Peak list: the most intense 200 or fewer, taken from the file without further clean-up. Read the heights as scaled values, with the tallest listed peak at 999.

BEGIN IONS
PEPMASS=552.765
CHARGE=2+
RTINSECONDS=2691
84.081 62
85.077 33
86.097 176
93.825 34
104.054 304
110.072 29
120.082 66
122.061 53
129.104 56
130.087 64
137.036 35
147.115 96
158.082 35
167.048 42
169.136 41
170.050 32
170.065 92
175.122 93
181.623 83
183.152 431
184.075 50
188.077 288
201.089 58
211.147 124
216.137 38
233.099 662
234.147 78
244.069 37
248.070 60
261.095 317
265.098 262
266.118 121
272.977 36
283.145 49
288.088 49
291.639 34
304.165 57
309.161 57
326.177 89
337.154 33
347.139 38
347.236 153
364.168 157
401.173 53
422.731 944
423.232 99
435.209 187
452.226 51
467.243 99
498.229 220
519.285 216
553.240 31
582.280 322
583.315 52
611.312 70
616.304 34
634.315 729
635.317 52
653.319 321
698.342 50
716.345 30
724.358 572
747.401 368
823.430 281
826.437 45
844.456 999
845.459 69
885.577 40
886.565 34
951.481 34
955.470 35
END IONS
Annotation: 84.08 = imm(K-NH3), 86.10 = imm(L/I), 104.05 = imm(M), 129.10 = y1-H2O, 130.09 = y1-NH3, 147.12 = y1, 183.15 = internal PI-CO, 211.15 = internal PI, 216.14 = y2-H2O, 233.10 = a2, 234.15 = y2, 261.10 = b2, 288.09 = internal DGD, 326.18 = internal PID, 347.24 = y3, 401.17 = internal IDGD, 422.73 = y8++, 423.23 = y8++ M+1, 498.23 = internal PIDGD, 519.29 = y5, 611.31 = internal PIDGDL, 616.30 = y6-H2O, 634.32 = y6, 635.32 = y6 M+1, 747.40 = y7, 826.44 = y8-H2O, 844.46 = y8, 845.46 = y8 M+1
Peptide candidates:
- MEPIDGDLSK: confident, 99%
Chemical formula: C46H77N11O18S
Cleavages seen: 7 of 9

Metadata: The origin of the sample is Arabidopsis thaliana. Sample details: genotype: DCS3 overexpression (HA tag); treatment: immunoprecipitation bait DCS3 (HA tag). Digestion protease: trypsin. Acquired on Orbitrap Fusion with HCD.